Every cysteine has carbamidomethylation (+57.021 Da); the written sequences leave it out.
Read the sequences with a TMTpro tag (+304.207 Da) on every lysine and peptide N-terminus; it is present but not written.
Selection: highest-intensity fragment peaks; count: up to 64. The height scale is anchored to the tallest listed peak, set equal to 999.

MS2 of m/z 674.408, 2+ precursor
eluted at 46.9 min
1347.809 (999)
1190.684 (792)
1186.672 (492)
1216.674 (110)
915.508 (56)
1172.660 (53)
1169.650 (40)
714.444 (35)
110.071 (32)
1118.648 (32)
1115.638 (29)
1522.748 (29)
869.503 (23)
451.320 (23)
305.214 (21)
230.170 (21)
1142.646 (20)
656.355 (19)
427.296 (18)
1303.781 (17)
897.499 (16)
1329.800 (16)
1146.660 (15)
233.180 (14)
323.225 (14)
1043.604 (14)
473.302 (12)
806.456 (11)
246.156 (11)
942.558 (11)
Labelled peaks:
| m/z | ion |
|---|---|
| 451.320 | y1 +K |
| 942.558 | y6 |
| 656.355 | b3 +TVE(na) |
| 897.499 | b6 +GAL |
| 869.503 | a6 |
| 1347.809 | precursor |
| 305.214 | whole tag |
ID: TVEGALK and a sodium ion in place of a proton (+21.982 Da), position not fixed by the fragments
Reliability: weak
Precursor neutral mass: 1346.801 Da

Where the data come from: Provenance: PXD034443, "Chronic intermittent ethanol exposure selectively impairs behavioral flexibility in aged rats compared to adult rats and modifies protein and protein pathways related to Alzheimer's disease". Species: Rattus norvegicus. Conditions of this sample: material: hippocampus; time: aged (70 weeks old at start); tmt mix: ethanol gavage and water gavage rats; fraction: 4. Digest: trypsin. For these measurements the instrument was Q Exactive HF.